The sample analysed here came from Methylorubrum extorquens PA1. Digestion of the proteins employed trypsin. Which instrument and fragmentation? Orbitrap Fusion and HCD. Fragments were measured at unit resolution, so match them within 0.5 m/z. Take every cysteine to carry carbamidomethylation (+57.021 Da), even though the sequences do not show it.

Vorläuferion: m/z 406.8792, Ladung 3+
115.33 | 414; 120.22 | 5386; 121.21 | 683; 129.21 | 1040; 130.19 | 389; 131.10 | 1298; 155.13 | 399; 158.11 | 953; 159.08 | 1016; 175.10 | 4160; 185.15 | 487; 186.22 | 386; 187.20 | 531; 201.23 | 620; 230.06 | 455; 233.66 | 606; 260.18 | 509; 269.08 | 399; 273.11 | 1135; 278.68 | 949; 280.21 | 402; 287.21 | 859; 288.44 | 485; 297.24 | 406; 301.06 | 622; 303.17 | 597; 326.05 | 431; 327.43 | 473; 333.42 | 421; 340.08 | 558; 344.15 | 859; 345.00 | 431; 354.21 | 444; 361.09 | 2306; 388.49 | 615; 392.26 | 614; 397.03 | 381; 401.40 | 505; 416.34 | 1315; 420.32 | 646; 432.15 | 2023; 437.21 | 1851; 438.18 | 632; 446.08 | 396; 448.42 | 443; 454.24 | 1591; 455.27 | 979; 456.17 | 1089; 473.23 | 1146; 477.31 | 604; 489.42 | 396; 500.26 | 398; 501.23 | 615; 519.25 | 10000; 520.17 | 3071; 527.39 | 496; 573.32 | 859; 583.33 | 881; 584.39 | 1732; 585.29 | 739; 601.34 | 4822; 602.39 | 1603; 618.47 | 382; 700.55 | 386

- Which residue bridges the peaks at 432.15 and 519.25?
  The gap is 87.10, which matches serine (S), residue mass 87.03.

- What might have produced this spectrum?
  #1 KGPGNFVSAADR (0.99)

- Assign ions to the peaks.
  y1 175.10, y3 361.09, y4 432.15, y5 519.25, b5 454.24, b6 601.34, y2-NH3 273.11, y3-NH3 344.15, y5-H2O 501.23, b5-NH3 437.21, b6-H2O 583.33, a2 or y1-NH3 158.11, immonium F 120.22, b5-NH3 isotope 438.18, y5 isotope 520.17, b6 isotope 602.39

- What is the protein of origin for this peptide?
  Inositol-1-monophosphatase (KEC54_03320, A0AAX3WGP6), residues 36 to 47 (not unique: other genes encoding it, 2).

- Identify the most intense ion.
  The signal at m/z 519.25 corresponds to y5, namely the last 5 residues (SAADR), charge 1+.

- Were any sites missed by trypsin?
  Count: 1. Location: after K1.